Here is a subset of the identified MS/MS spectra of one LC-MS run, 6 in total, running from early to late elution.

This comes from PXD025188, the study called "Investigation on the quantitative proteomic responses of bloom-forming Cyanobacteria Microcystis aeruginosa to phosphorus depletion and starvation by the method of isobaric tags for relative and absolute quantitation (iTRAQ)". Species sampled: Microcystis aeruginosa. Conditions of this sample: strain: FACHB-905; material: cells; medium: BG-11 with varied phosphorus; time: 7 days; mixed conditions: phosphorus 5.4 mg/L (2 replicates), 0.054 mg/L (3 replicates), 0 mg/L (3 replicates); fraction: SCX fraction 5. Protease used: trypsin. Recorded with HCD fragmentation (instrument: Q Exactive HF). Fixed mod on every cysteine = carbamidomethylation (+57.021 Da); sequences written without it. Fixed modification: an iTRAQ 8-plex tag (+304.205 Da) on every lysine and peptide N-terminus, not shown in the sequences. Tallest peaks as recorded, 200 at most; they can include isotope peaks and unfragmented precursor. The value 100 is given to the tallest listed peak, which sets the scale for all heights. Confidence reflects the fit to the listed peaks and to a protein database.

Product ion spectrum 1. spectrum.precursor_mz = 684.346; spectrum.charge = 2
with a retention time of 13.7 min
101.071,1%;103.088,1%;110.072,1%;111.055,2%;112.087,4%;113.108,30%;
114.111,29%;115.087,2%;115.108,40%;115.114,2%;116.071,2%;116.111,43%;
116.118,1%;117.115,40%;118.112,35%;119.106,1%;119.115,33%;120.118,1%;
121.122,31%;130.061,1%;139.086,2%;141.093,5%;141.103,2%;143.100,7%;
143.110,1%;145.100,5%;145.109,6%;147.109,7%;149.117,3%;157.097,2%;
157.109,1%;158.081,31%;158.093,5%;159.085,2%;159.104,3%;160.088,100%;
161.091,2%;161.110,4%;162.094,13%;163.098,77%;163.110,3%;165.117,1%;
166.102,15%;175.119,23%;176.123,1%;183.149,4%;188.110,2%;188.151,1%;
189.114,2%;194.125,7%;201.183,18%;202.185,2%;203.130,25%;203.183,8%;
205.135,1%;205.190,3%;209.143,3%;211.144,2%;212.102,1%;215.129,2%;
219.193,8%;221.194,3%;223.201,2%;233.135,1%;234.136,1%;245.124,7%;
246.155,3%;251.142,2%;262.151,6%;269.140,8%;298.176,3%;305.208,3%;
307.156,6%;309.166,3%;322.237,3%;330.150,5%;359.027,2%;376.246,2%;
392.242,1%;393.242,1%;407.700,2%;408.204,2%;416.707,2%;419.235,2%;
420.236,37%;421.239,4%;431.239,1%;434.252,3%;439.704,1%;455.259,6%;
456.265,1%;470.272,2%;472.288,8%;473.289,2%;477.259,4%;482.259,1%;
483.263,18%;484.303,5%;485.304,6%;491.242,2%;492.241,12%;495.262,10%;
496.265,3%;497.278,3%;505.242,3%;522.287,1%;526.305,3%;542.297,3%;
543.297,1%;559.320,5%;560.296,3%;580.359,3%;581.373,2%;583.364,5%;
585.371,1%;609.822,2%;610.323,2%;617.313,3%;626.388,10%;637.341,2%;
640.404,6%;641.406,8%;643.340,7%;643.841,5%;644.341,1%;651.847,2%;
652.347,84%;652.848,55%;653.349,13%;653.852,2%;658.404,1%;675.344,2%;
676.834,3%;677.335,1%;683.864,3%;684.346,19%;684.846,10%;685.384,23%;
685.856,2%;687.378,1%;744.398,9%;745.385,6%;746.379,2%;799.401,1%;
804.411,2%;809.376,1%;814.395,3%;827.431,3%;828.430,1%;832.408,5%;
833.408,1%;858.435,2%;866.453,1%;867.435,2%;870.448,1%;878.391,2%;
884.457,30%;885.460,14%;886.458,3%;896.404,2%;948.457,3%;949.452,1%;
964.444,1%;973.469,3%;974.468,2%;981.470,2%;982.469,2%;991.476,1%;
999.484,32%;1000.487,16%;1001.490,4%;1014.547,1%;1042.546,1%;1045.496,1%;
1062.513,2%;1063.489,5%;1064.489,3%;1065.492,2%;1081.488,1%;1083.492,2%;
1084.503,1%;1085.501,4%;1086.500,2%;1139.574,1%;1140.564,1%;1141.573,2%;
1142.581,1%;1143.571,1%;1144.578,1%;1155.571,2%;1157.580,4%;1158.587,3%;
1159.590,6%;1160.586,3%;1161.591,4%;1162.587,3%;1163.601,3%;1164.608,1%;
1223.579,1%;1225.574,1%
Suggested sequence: DGM[+15.9949]GQSPISR - 0.90
Protein match: Urease subunit alpha (ureC, B0JKA1)
Protein positions: 54-63
What each peak is:
101.071  Imm-Q
112.087  Imm-R-NH3
113.108  tag reporter
114.111  tag reporter
115.108  tag reporter
115.114  tag reporter
116.111  tag reporter
116.118  tag reporter
117.115  tag reporter
118.112  tag reporter
119.106  tag reporter
119.115  tag reporter
120.118  tag reporter
121.122  tag reporter
157.109  y1-H2O
158.093  y1-NH3
175.119  y1
176.123  y1 isotope
245.124  y2-NH3
262.151  y2
392.242  a1
420.236  b1
421.239  b1 isotope
455.259  y4-NH3
456.265  y4-NH3 isotope
472.288  y4
473.289  y4 isotope
477.259  b2
542.297  y5-NH3
543.297  y5-NH3 isotope
559.320  y5
560.296  b3-CH4SO
652.347  p-CH4SO(2+)
652.848  p-CH4SO(2+) isotope
653.349  p-CH4SO(2+) 2nd isotope
653.852  p-CH4SO(2+) 3rd isotope
675.344  p-H2O(2+)
684.346  p(2+)
684.846  p(2+) isotope
687.378  y6
744.398  y7
809.376  b5
827.431  y8-CH4SO
828.430  y8-CH4SO isotope
832.408  b6-CH4SO
833.408  b6-CH4SO isotope
878.391  b6-H2O
884.457  y9-CH4SO
885.460  y9-CH4SO isotope
886.458  y9-CH4SO 2nd isotope
896.404  b6
948.457  y9
1042.546  b8-CH4SO

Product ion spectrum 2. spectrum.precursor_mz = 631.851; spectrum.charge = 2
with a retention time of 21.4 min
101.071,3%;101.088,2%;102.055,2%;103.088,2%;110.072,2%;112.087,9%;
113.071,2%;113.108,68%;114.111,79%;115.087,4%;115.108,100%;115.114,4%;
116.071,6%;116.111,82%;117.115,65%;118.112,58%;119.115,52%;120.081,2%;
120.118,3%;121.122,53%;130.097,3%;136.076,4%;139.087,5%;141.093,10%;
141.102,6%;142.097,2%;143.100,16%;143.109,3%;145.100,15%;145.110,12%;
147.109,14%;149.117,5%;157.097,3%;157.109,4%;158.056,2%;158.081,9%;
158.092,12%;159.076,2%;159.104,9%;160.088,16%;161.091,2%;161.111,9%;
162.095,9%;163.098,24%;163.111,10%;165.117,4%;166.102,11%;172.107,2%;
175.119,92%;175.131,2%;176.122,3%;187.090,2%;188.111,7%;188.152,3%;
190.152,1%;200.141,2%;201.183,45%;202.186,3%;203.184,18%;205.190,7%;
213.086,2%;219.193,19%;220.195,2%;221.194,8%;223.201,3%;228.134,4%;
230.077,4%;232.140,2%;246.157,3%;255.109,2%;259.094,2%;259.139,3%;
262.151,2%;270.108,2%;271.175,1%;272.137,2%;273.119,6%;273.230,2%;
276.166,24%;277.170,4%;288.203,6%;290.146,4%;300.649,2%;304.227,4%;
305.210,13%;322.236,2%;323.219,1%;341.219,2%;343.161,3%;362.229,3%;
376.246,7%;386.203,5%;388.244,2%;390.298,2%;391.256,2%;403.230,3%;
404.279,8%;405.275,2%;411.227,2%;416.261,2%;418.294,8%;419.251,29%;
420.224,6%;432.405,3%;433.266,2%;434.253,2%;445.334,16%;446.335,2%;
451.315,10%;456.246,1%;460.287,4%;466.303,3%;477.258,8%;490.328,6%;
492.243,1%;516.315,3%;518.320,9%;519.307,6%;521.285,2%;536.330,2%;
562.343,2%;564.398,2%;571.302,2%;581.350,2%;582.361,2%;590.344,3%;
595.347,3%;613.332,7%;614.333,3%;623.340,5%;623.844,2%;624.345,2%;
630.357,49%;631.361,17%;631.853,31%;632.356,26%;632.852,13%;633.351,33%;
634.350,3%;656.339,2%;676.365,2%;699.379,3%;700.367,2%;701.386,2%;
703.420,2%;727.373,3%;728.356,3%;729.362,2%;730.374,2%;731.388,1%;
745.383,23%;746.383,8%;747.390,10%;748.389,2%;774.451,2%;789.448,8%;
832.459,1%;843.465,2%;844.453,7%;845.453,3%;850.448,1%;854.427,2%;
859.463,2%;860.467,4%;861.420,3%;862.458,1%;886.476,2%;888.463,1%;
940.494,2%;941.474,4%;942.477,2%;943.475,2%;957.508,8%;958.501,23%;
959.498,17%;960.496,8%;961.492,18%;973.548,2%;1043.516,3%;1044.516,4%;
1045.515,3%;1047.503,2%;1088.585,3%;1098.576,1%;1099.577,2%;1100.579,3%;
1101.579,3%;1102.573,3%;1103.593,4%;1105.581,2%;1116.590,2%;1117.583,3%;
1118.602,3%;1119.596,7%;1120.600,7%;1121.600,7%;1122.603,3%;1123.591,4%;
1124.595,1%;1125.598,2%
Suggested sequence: NVDNLLDR - 0.99
Protein match: Photosystem I P700 chlorophyll a apoprotein A1 (psaA, B0JUY0)
Protein positions: 419-426
What each peak is:
112.087  Imm-R-NH3
113.108  tag reporter
114.111  tag reporter
115.108  tag reporter
115.114  tag reporter
116.111  tag reporter
117.115  tag reporter
118.112  tag reporter
119.115  tag reporter
120.118  tag reporter
121.122  tag reporter
157.109  y1-H2O
158.092  y1-NH3
175.119  y1
176.122  y1 isotope
272.137  y2-H2O
273.119  y2-NH3
290.146  y2
305.210  cleaved tag
341.219  int NLL
343.161  int DNL
386.203  y3-NH3
391.256  a1
403.230  y3
419.251  b1
456.246  int DNLL
490.328  a2
516.315  y4
518.320  b2
613.332  y5-NH3
614.333  y5-NH3 isotope
623.340  p-NH3(2+)
623.844  p-NH3(2+) isotope
624.345  p-NH3(2+) 2nd isotope
631.853  p(2+)
632.356  p(2+) isotope
727.373  y6-H2O
728.356  y6-NH3
729.362  y6-NH3 isotope
730.374  b4-NH3
745.383  y6
746.383  y6 isotope
747.390  b4
748.389  b4 isotope
844.453  y7
845.453  y7 isotope
860.467  b5
973.548  b6
1088.585  b7

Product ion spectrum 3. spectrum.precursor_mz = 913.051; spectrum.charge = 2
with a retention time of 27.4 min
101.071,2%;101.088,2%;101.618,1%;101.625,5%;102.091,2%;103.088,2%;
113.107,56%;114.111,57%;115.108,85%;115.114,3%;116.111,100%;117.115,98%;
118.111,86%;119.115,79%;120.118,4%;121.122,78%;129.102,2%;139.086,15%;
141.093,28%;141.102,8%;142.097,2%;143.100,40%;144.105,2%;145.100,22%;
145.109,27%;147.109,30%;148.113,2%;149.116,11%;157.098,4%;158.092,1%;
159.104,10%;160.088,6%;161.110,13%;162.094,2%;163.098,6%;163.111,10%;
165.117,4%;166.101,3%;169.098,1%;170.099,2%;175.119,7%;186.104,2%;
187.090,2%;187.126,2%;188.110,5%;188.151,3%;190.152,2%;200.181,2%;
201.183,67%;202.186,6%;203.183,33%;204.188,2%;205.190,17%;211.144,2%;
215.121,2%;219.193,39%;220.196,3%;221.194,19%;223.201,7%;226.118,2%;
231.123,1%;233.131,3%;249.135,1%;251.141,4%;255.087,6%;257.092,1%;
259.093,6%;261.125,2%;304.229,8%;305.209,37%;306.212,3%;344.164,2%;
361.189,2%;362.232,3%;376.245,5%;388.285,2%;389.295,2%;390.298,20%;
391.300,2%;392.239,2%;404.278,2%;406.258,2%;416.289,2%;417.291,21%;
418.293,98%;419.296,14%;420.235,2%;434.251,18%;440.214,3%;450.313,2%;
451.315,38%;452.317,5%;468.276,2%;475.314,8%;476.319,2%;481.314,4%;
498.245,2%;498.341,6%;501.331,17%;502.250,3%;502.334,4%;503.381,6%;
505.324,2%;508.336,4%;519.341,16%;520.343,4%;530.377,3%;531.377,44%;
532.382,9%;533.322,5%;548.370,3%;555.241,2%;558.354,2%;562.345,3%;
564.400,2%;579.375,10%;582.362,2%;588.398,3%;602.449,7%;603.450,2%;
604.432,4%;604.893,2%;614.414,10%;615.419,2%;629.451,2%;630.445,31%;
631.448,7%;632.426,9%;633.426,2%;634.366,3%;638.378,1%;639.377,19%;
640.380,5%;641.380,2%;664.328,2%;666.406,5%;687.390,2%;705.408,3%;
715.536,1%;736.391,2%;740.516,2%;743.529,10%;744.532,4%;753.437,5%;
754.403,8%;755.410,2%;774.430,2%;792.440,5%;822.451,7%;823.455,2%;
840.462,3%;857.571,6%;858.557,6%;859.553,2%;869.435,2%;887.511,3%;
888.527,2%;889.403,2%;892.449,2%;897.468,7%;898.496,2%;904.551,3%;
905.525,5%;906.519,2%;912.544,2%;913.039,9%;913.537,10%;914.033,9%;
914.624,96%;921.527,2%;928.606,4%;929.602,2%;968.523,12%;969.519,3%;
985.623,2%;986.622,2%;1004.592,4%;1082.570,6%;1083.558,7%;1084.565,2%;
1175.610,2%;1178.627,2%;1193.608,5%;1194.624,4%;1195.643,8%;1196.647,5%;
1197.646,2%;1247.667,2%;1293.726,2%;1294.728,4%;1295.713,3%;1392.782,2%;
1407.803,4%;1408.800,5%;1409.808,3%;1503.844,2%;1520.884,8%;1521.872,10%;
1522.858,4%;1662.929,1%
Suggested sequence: ILVLNAGSSSQK - 0.99
Protein match: Acetate kinase (ackA, B0JMT8)
Protein positions: 3-14
What each peak is:
101.071  Imm-Q
113.107  tag reporter
114.111  tag reporter
115.108  tag reporter
115.114  tag reporter
116.111  tag reporter
117.115  tag reporter
118.111  tag reporter
119.115  tag reporter
120.118  tag reporter
121.122  tag reporter
305.209  cleaved tag
306.212  cleaved tag isotope
390.298  a1
391.300  a1 isotope
418.293  b1
419.296  b1 isotope
451.315  y1
452.317  y1 isotope
503.381  a2
531.377  b2
532.382  b2 isotope
562.345  y2-NH3
579.375  y2
602.449  a3
603.450  a3 isotope
630.445  b3
631.448  b3 isotope
666.406  y3
715.536  a4
743.529  b4
744.532  b4 isotope
753.437  y4
822.451  y5-H2O
823.455  y5-H2O isotope
840.462  y5
857.571  b5
928.606  b6
929.602  b6 isotope
968.523  y7
969.519  y7 isotope
985.623  b7
986.622  b7 isotope
1082.570  y8
1178.627  y9-NH3
1195.643  y9
1196.647  y9 isotope
1197.646  y9 2nd isotope
1294.728  y10
1407.803  y11
1408.800  y11 isotope
1409.808  y11 2nd isotope
Probable co-eluting peptide: EVTASLVGADAGK [z=2] - y2 508.336, b2 533.322, b3 634.366, b4 705.408, b5 792.440, y7 921.527, b7 1004.592, b10 1247.667, y11 1293.726, y12 1392.782

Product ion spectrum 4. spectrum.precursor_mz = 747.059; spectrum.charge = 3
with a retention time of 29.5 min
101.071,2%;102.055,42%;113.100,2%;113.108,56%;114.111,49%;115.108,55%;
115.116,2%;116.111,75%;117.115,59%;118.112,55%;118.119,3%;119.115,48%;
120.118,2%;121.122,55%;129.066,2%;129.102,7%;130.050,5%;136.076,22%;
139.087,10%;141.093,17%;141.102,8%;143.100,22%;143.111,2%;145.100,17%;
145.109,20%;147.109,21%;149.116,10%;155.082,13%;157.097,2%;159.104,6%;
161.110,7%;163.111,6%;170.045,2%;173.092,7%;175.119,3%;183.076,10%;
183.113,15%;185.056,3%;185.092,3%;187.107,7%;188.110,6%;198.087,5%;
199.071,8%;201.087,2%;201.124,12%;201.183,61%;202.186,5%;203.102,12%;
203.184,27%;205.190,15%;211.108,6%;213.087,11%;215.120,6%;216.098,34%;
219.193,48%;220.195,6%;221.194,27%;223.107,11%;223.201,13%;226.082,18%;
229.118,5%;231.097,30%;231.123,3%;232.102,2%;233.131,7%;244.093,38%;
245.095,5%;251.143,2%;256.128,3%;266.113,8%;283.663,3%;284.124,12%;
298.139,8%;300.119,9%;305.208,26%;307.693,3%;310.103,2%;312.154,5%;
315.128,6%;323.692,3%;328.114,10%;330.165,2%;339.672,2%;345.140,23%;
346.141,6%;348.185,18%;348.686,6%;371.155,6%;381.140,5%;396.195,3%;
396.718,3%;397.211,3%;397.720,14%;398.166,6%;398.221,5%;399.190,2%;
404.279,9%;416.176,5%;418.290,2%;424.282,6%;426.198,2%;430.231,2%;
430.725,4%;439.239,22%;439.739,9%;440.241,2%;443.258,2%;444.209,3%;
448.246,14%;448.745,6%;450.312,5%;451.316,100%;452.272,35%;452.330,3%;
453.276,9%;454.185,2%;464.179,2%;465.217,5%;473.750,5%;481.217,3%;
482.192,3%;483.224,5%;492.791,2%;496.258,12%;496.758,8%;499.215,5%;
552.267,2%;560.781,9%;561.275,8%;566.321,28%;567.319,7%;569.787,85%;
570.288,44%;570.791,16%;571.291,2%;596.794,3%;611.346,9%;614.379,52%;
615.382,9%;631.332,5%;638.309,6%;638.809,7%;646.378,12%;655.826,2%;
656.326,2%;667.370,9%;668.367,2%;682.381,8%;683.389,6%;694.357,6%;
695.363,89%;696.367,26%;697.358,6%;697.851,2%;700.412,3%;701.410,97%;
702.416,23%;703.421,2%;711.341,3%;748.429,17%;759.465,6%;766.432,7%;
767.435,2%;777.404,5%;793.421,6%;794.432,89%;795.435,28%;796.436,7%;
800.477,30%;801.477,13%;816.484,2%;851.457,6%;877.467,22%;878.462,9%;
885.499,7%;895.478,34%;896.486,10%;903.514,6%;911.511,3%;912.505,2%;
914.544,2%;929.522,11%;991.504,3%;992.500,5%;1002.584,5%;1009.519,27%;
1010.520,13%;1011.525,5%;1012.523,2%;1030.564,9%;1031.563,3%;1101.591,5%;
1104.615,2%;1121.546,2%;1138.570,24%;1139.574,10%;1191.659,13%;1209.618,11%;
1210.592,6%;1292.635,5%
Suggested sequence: FNEVTNEATEVSYK - 0.99
Protein match: Chaperone protein DnaK (dnaK, B0JTZ6)
Protein positions: 77-90
What each peak is:
102.055  Imm-E
113.108  tag reporter
114.111  tag reporter
115.108  tag reporter
115.116  tag reporter
116.111  tag reporter
117.115  tag reporter
118.112  tag reporter
118.119  tag reporter
119.115  tag reporter
120.118  tag reporter
121.122  tag reporter
136.076  Imm-Y
307.693  y2(2+)
312.154  int EVT-H2O
315.128  int NEA
330.165  int EVT
345.140  int TNE
346.141  int TNE isotope
416.176  int TNEA
424.282  a1
444.209  int NEVT
451.316  y1
566.321  b2
614.379  y2
615.382  y2 isotope
667.370  a3
695.363  b3
696.367  b3 isotope
701.410  y3
702.416  y3 isotope
703.421  y3 2nd isotope
766.432  a4
767.435  a4 isotope
777.404  b4-NH3
794.432  b4
795.435  b4 isotope
796.436  b4 2nd isotope
800.477  y4
801.477  y4 isotope
877.467  b5-H2O
895.478  b5
896.486  b5 isotope
911.511  y5-H2O
929.522  y5
991.504  b6-H2O
992.500  b6-NH3
1009.519  b6
1010.520  b6 isotope
1011.525  b6 2nd isotope
1012.523  b6 3rd isotope
1030.564  y6
1031.563  y6 isotope
1121.546  b7-NH3
1138.570  b7
1139.574  b7 isotope
1292.635  b9-H2O

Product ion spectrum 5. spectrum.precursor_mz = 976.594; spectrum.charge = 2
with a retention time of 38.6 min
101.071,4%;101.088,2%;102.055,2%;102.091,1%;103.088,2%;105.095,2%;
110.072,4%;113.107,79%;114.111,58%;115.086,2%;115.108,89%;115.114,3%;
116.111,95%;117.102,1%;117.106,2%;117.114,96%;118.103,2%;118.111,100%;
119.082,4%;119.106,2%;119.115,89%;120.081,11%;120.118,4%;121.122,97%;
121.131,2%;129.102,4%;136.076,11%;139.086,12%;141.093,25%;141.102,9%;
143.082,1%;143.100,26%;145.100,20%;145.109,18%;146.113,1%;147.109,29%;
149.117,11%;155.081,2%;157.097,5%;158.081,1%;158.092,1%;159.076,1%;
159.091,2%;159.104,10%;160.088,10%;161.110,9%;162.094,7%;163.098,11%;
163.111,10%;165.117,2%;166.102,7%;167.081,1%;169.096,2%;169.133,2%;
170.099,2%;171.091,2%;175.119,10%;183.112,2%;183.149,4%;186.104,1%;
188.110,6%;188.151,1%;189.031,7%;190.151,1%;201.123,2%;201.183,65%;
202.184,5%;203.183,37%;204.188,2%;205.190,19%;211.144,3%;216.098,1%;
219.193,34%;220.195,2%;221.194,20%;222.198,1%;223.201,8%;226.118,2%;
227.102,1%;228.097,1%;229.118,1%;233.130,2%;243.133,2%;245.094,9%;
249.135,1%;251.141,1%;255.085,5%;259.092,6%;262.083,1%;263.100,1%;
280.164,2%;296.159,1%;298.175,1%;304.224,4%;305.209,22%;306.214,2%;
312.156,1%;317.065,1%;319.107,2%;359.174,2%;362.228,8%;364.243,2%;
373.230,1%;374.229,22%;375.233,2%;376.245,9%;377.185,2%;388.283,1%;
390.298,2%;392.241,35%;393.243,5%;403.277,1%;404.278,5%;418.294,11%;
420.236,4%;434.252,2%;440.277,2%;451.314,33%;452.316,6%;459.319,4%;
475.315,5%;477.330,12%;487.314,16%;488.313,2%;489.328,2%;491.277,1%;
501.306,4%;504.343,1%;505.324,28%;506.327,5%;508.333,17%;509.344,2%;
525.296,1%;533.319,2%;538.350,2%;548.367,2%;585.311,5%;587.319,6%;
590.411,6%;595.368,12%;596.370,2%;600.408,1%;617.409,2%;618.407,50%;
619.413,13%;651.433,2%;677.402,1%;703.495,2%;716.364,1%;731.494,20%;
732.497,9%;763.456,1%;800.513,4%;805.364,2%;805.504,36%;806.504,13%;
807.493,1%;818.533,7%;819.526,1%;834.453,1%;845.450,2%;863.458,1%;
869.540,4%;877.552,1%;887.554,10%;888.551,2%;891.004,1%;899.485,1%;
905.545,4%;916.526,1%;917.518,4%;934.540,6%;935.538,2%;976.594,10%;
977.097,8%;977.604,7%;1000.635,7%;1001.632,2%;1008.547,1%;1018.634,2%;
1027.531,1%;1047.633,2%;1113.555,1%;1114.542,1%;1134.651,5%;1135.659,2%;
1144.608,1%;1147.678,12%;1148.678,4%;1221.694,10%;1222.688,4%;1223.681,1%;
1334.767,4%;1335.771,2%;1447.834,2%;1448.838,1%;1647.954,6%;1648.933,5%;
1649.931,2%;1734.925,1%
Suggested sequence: SILISSLEPLSGK - 0.99
Protein match: DRTGG domain-containing protein (MAE_14440, B0JU78)
Protein positions: 7-19
What each peak is:
102.055  Imm-E
113.107  tag reporter
114.111  tag reporter
115.108  tag reporter
115.114  tag reporter
116.111  tag reporter
117.102  tag reporter
117.106  tag reporter
117.114  tag reporter
118.103  tag reporter
118.111  tag reporter
119.106  tag reporter
119.115  tag reporter
120.118  tag reporter
121.122  tag reporter
280.164  int PLS-H2O
298.175  int PLS
305.209  cleaved tag
306.214  cleaved tag isotope
364.243  a1
392.241  b1
393.243  b1 isotope
451.314  y1
452.316  y1 isotope
477.330  a2
487.314  b2-H2O
488.313  b2-H2O isotope
505.324  b2
506.327  b2 isotope
508.333  y2
590.411  a3
595.368  y3
596.370  y3 isotope
600.408  b3-H2O
618.407  b3
619.413  b3 isotope
703.495  a4
731.494  b4
732.497  b4 isotope
800.513  b5-H2O
805.504  y5
806.504  y5 isotope
818.533  b5
887.554  b6-H2O
888.551  b6-H2O isotope
905.545  b6
916.526  y6-H2O
917.518  y6-NH3
934.540  y6
935.538  y6 isotope
976.594  p(2+)
977.097  p(2+) isotope
977.604  p(2+) 2nd isotope
1000.635  b7-H2O
1001.632  b7-H2O isotope
1018.634  b7
1047.633  y7
1134.651  y8
1135.659  y8 isotope
1147.678  b8
1148.678  b8 isotope
1221.694  y9
1222.688  y9 isotope
1223.681  y9 2nd isotope
1334.767  y10
1335.771  y10 isotope
1447.834  y11
1448.838  y11 isotope

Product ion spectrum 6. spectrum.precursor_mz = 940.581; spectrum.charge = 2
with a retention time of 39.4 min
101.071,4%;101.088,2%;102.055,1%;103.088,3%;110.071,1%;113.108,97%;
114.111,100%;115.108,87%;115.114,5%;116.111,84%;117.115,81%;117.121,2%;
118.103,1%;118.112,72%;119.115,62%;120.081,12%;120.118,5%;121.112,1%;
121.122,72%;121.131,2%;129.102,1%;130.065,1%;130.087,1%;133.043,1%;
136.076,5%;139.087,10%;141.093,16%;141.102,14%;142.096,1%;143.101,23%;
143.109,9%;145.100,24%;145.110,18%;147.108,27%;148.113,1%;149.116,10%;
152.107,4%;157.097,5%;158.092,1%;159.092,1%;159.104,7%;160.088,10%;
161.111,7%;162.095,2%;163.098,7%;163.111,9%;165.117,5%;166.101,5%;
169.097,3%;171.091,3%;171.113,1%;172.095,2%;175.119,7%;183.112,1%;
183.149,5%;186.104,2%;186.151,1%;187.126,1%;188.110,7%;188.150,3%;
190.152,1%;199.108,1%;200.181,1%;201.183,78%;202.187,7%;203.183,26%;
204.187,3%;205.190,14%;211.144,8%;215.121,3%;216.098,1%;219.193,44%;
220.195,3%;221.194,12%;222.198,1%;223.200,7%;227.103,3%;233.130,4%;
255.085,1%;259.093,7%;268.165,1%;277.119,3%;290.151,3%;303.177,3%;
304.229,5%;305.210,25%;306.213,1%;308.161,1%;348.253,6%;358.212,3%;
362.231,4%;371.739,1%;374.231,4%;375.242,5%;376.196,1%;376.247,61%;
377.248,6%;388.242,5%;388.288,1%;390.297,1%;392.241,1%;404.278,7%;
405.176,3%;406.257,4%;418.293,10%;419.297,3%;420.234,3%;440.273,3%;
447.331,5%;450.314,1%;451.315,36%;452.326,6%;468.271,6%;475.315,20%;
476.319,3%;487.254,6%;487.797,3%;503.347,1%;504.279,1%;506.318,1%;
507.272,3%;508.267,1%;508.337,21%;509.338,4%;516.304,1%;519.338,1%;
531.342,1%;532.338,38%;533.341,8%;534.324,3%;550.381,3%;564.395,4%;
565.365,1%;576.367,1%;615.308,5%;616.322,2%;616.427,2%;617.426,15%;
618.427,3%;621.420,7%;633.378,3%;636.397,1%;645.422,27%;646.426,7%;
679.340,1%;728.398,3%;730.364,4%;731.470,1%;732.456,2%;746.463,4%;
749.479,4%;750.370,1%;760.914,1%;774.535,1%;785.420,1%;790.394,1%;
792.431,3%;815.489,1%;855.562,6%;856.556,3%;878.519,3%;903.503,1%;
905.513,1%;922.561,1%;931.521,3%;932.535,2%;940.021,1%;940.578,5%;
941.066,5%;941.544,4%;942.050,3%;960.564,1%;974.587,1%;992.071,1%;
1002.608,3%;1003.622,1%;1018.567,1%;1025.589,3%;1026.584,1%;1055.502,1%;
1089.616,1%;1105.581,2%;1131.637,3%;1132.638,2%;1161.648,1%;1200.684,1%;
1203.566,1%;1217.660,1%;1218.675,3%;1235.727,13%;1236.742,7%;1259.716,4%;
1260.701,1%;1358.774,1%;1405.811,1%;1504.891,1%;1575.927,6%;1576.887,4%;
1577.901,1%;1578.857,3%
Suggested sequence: AVGLPLFEQIGK - 0.90
What each peak is:
101.071  Imm-Q
102.055  Imm-E
113.108  tag reporter
114.111  tag reporter
115.108  tag reporter
115.114  tag reporter
116.111  tag reporter
117.115  tag reporter
117.121  tag reporter
118.103  tag reporter
118.112  tag reporter
119.115  tag reporter
120.118  tag reporter
121.112  tag reporter
121.122  tag reporter
268.165  int GLP
305.210  cleaved tag
306.213  cleaved tag isotope
348.253  a1
358.212  int PLF
376.247  b1
377.248  b1 isotope
405.176  int FEQ
451.315  y1
475.315  b2
476.319  b2 isotope
487.254  int PLFE
508.337  y2
509.338  y2 isotope
532.338  b3
533.341  b3 isotope
615.308  int PLFEQ
617.426  a4
618.427  a4 isotope
621.420  y3
645.422  b4
646.426  b4 isotope
728.398  int PLFEQI
731.470  y4-H2O
732.456  y4-NH3
749.479  y4
855.562  b6
878.519  y5
940.578  p(2+)
1025.589  y6
1026.584  y6 isotope
1235.727  y8
1259.716  b9
1504.891  y11